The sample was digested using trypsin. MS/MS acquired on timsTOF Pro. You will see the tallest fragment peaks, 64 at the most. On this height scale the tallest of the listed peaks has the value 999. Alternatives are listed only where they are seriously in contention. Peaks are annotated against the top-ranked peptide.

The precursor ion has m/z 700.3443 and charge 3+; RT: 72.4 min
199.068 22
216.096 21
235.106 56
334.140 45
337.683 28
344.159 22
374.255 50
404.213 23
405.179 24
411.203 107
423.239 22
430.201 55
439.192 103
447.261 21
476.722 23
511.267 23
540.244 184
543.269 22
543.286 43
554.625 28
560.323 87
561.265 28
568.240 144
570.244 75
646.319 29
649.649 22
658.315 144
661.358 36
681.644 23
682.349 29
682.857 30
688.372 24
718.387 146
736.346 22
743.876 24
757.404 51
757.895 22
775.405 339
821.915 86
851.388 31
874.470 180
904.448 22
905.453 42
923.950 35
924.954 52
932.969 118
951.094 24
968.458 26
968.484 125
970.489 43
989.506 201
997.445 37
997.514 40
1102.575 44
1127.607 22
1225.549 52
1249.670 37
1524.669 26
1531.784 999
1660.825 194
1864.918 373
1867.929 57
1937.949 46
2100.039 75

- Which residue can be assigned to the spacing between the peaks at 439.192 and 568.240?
  A residue mass of 129.043, that of glutamate (E), matches the observed gap of 129.048.

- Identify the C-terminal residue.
  Arginine, i.e. R.

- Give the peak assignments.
  int GGT at 216.096, b2 at 235.106, int GFE at 334.140, y3 at 374.255, int AGFE at 405.179, a4 at 411.203, b4 at 439.192, a5 at 540.244, y5-NH3 at 543.286, y5 at 560.323, b5 at 568.240, int PANFLD at 658.315, y6 at 661.358, y13 2+ at 682.349, y7 at 718.387, y8-H2O at 757.404, y15-NH3 2+ at 757.895, y8 at 775.405, y16-H2O 2+ at 821.915, y9 at 874.470, y17 2+ at 904.448, y18-H2O 2+ at 923.950, y18 2+ at 932.969, y19 2+ at 968.484, y10 at 989.506, b9 at 997.445, y11 at 1102.575, b11 at 1225.549, y12 at 1249.670, y15 at 1531.784, y16 at 1660.825, y18 at 1864.918

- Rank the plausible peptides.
  #1 YAGFEPANFLDVGGTADAKR | 99%

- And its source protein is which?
  Succinate--CoA ligase [ADP-forming] subunit beta (sucC, A5FHX8), residues 287 to 306.

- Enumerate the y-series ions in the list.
  y3, y5, y6, y7, y8, y9, y10, y11, y12, y13, y15, y16, y17, y18 and y19.